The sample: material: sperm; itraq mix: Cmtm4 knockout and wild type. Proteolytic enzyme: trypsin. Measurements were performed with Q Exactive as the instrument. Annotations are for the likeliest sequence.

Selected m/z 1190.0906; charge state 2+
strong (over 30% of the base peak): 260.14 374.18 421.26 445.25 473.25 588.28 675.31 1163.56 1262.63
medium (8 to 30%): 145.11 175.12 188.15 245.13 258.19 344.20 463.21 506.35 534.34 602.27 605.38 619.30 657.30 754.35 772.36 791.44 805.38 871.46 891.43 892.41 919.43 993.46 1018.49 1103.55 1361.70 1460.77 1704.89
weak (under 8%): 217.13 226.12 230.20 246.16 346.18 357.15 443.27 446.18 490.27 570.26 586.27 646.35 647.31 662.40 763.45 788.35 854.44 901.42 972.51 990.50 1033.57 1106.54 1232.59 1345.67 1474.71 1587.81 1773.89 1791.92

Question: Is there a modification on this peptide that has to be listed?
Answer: Yes, list an iTRAQ 4-plex tag on the N-terminus and carbamidomethylation on C19.

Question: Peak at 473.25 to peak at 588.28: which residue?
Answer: A gap of 115.03 fits aspartate (D), residue mass 115.03.

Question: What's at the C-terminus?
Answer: That is arginine (R).

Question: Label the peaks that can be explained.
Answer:
ion	m/z
y1 +R	175.12
y2 +A	246.16
y4 +GC[Carbamidomethyl]	463.21
y6 +GV	619.30
y7 +W	805.38
y8 +S	892.41
y9 +T	993.46
y10 +I	1106.54
y11 +G	1163.56
y12 +V	1262.63
y13 +V	1361.70
y14 +V	1460.77
y16 +PF	1704.89
y17 +S	1791.92
b1 +[iTRAQ4plex]-D	260.14
b2 +N	374.18
b3 +V	473.25
b4 +D	588.28
b5 +S	675.31
b6 +P	772.36
b7 +F	919.43
b8 +V	1018.49
y4-NH3	446.18
y6-NH3	602.27
y7-NH3	788.35
b2-NH3	357.15
b4-H2O	570.26
b5-H2O	657.30
b6-H2O	754.35
b7-H2O	901.42
a2	346.18
a3	445.25
a5	647.31
a7	891.43
a8	990.50
int PF-CO	217.13
int PF	245.13
int PFV	344.20
int PFVV	443.27
intact tag	145.11

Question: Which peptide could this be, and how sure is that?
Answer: {"[iTRAQ4plex]-DNVDSPFVVVGITSWGVGC[Carbamidomethyl]AR": "confident, 99%"}

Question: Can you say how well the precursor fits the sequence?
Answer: Expected m/z 1190.0978; deviation -6.1 ppm.